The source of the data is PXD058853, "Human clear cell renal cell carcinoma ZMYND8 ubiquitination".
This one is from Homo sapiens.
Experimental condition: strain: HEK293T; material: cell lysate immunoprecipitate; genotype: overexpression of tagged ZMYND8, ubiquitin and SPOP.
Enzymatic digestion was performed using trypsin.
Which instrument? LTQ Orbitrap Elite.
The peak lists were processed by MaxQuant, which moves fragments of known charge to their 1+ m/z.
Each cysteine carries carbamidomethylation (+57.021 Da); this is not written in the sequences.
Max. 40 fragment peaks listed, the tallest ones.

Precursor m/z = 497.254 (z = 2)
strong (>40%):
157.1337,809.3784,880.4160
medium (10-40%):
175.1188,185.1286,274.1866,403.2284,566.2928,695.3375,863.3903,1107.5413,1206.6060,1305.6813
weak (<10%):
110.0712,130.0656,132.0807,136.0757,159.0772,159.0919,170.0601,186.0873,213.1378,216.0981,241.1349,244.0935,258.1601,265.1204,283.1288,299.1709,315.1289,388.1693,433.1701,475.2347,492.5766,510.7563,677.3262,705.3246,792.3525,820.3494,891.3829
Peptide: IANEYEVR
Chance of being right: 0.99
Share of listed intensity explained: 74%; Bonds covered: 7 of 7; Protein match: Protein FAM98A (FAM98A, Q8NCA5); Species: Homo sapiens; Cleavage: one end was not made by the enzyme; Stretches of unproven order: none
Fragment annotation:
m/z 175.1188: y1
m/z 274.1866: y2
m/z 403.2284: y3
m/z 566.2928: y4
m/z 695.3375: y5
m/z 809.3784: y6
m/z 880.4160: y7
m/z 185.1286: b2
m/z 299.1709: b3
m/z 677.3262: y5-H2O
m/z 792.3525: y6-NH3
m/z 863.3903: y7-NH3
m/z 157.1337: a2
m/z 186.0873: internal AN
m/z 216.0981: internal NE-CO
m/z 244.0935: internal NE
m/z 315.1289: internal ANE
m/z 136.0757: Y immonium